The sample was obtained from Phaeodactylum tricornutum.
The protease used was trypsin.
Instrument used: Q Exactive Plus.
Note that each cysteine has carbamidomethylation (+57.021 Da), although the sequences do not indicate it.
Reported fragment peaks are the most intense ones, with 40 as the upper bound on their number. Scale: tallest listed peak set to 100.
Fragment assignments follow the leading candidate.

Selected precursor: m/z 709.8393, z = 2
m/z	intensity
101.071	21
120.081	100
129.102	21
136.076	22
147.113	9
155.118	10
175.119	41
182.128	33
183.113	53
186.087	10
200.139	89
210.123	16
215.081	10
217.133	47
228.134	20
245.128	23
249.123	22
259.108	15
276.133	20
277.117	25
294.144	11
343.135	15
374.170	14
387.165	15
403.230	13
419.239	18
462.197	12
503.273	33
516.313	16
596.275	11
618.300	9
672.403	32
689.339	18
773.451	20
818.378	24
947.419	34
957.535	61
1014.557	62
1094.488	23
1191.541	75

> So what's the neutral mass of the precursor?
Applying (m/z − 1.00728) × 2 yields 1417.664 Da.

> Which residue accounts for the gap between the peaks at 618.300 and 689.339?
Spacing 71.039 -> alanine (A), residue mass 71.037.

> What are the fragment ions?
y1 +R 175.119, y4 +AWA 503.273, y5 +D 618.300, y6 +A 689.339, y7 +E 818.378, y8 +E 947.419, y9 +F 1094.488, y10 +P 1191.541, y10(2+) 596.275, b2 +QV 228.134, b2-H2O 210.123, a1 101.071, a2 200.139, internal PF-CO 217.133, internal PF 245.128, internal FE-CO 249.123, internal FE-H2O 259.108, internal FE 277.117, internal PFE 374.170, immonium F 120.081

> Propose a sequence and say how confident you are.
QVPFEEADAWAR
How sure: confident, 99%

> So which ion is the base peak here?
m/z 120.081 is identified as immonium F, representing the immonium ion of phenylalanine.

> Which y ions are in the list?
y1, y4, y5, y6, y7, y8, y9 and y10.